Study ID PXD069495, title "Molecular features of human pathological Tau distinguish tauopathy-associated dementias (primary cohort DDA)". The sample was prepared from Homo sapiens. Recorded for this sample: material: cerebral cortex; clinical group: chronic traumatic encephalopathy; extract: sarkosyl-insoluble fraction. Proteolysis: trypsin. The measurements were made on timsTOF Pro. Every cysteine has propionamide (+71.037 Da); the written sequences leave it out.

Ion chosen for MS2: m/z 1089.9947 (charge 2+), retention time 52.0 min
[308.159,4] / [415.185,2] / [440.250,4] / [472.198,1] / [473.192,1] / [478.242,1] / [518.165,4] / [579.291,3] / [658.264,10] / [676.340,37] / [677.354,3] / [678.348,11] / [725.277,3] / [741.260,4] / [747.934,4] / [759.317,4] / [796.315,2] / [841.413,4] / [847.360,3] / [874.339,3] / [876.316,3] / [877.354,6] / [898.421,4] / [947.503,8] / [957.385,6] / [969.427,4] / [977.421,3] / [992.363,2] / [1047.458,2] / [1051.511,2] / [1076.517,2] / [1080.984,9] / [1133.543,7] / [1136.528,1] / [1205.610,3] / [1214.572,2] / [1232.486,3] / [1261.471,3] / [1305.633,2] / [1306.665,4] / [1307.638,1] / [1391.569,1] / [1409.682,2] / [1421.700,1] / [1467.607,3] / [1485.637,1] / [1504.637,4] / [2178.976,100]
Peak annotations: y4 (478.242); y5 +T (579.291); y6 +P (676.340); y9 +SAL (947.503); y11 +GE (1133.543); y13 +TA (1305.633); y19²⁺ (969.427); b4 (472.198); b6 +AD (658.264); b7 +T (759.317); b8 +D (874.339); b12 (1232.486); b9-H2O (957.385); b15-H2O (1485.637); precursor-H2O²⁺ (1080.984); precursor (2178.976)
Assignment: LQDDADTDTAGESALPTMTAR
Confidence: secure
Formula: C87H143N25O38S; Calculated monoisotopic mass: 2177.9747 Da; Matched intensity: 66%; From protein: A-type voltage-gated potassium channel KCND2 (KCND2, Q9NZV8); Protein's organism: Homo sapiens; Neutral mass: 2177.975 Da; Order taken from the database: L1-Q2, A5-D6, T9-A10, G11-E12, S13-L15, M18-R21